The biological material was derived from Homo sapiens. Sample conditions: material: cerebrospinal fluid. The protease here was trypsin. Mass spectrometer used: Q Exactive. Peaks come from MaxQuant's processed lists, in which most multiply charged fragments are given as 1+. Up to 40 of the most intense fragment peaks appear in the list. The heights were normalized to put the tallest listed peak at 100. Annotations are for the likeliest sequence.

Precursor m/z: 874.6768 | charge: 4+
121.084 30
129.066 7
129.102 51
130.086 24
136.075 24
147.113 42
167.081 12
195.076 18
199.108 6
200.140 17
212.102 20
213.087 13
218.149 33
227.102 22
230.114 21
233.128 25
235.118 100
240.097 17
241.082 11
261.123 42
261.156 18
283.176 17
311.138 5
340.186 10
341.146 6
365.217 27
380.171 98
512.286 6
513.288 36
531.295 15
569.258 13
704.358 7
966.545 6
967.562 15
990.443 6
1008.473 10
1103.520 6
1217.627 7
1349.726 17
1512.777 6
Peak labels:
129.10 → y_1-H2O
130.09 → y_1-NH3
136.08 → imm(Y)
147.11 → y_1
230.11 → a_2
240.10 → b_2-H2O
241.08 → b_2-NH3
261.16 → y_2
704.36 → y_6
Rank 1: QEPGKFTPENIDPFLC[Carbamidomethyl]SHLIYSFASIENNK
Confidence in the match: tentative, 60%
Other possibilities: n/a
Neutral mass: 3494.678 Da